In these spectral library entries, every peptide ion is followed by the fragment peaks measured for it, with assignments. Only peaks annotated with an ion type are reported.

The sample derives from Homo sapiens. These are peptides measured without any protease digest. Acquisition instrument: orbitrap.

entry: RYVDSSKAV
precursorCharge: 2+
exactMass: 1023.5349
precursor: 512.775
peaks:
72.081 <9> <Imm-V>
84.081 <68> <Imm-K-NH3>
118.086 <10> <y1>
136.075 <12> <Imm-Y>
189.123 <21> <y2>
216.134 <9> <int(SK)>
503.772 <10> <prec-H2O++>
504.265 <5> <prec-NH3++>
534.268 <44> <b4>
621.298 <18> <b5>
680.335 <22> <a6>
690.320 <24> <b6-H2O>
708.329 <94> <b6>
836.426 <33> <b7>
879.469 <12> <a8>
889.450 <91> <b8-H2O>
907.460 <100> <b8>
Confidence: 0.99

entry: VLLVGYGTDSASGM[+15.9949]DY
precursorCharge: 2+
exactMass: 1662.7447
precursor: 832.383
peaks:
136.076 <29> <Imm-Y>
182.082 <26> <y1>
185.165 <50> <a2>
205.065 <19> <int(GM[+15.9949])>
213.160 <100> <b2>
270.182 <3> <int(LVG)>
279.097 <4> <y2-H2O>
292.099 <5> <int(SGM[+15.9949])>
297.109 <26> <y2>
320.093 <17> <int(GM[+15.9949]D)>
320.163 <3> <int(VGY)>
326.245 <60> <b3>
383.266 <3> <int(LLVG)>
407.125 <21> <int(SGM[+15.9949]D)>
433.244 <6> <int(LVGY)>
444.143 <6> <y3>
524.200 <4> <y5-CH4SO>
588.200 <10> <y5>
645.401 <4> <b6>
1175.446 <4> <y12-CH4SO>
Confidence: 0.99

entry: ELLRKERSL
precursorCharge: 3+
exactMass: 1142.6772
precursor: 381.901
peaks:
84.045 <16> <Imm-E-H2O>
84.082 <12> <Imm-K-NH3>
86.097 <100> <Imm-L/I>
102.056 <10> <a1>
112.088 <7> <Imm-R-NH3>
132.102 <3> <y1>
215.139 <15> <a2>
225.124 <3> <b2-H2O>
270.195 <3> <int(LR)>
285.204 <8> <int(RK)>
375.236 <8> <y3>
398.288 <5> <int(LRK)>
486.271 <3> <y4-H2O>
494.311 <5> <b4-H2O>
498.290 <4> <b8-NH3++>
504.278 <19> <y4>
507.825 <11> <y8++>
632.373 <13> <y5>
771.453 <9> <y6-NH3>
788.476 <46> <y6>
884.536 <10> <y7-NH3>
901.560 <59> <y7>
1012.591 <76> <b8>
1143.686 <24> <prec>
Confidence: 0.99

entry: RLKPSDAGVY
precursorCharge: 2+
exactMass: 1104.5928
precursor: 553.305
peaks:
84.082 <17> <Imm-K-NH3>
86.097 <10> <Imm-L/I>
129.103 <31> <int(GV-CO)>
136.076 <29> <Imm-Y>
157.097 <7> <int(GV)>
159.076 <4> <int(DA-CO)>
182.082 <45> <y1>
185.092 <4> <int(PS)>
187.072 <4> <int(DA)>
244.093 <3> <int(DAG)>
270.192 <5> <b2>
281.149 <8> <y2>
300.120 <9> <int(PSD)>
371.158 <4> <int(PSDA)>
398.290 <17> <b3>
564.362 <3> <b5-H2O>
679.393 <9> <b6-H2O>
697.404 <28> <b6>
740.448 <5> <a7>
768.443 <7> <b7>
797.465 <8> <a8>
807.452 <16> <b8-H2O>
825.454 <84> <b8>
896.532 <100> <a9>
906.520 <8> <b9-H2O>
924.533 <33> <b9>
Confidence: 0.99

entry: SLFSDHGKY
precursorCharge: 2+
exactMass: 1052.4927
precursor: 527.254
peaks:
84.082 <6> <Imm-K-NH3>
86.097 <18> <Imm-L/I>
110.072 <9> <Imm-H>
120.081 <32> <Imm-F>
136.076 <11> <Imm-Y>
173.129 <100> <a2>
182.082 <7> <y1>
186.124 <3> <int(GK)>
195.088 <2> <int(HG)>
201.124 <22> <b2>
207.113 <3> <int(FS-CO)>
235.109 <2> <int(FS)>
310.177 <2> <y2>
322.116 <2> <int(SDH-H2O)>
323.184 <4> <int(HGK)>
340.127 <2> <int(SDH)>
367.198 <5> <y3>
397.147 <3> <int(SDHG)>
487.194 <7> <int(FSDH)>
504.257 <13> <y4>
619.287 <5> <y5>
688.306 <2> <y6-H2O>
706.316 <17> <y6>
835.376 <5> <y7-H2O>
853.384 <40> <y7>
Confidence: 0.99